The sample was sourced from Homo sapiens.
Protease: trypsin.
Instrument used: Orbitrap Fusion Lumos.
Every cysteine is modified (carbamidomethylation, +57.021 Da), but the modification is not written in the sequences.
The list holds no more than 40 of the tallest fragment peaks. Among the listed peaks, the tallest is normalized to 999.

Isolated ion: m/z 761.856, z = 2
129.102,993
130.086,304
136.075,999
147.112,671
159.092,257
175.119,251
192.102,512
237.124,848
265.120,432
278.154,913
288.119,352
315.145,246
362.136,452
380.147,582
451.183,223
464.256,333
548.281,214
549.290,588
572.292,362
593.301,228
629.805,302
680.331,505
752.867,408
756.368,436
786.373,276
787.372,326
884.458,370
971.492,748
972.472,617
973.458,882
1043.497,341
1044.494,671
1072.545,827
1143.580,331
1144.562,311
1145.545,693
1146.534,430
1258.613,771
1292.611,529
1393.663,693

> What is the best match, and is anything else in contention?
1) YTDATSKYESVMK, probability 99%

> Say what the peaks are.
* 147.11 = y1
* 278.15 = y2
* 464.26 = y4
* 593.30 = y5
* 756.37 = y6
* 884.46 = y7
* 971.49 = y8
* 1072.55 = y9
* 1143.58 = y10
* 572.29 = y10++
* 1258.61 = y11
* 629.81 = y11++
* 680.33 = y12++
* 265.12 = b2
* 380.15 = b3
* 451.18 = b4
* 129.10 = y1-H2O
* 130.09 = y1-NH3
* 362.14 = b3-H2O
* 237.12 = a2
* 752.87 = p-H2O++
* 288.12 = int TDA
* 136.08 = imm. Y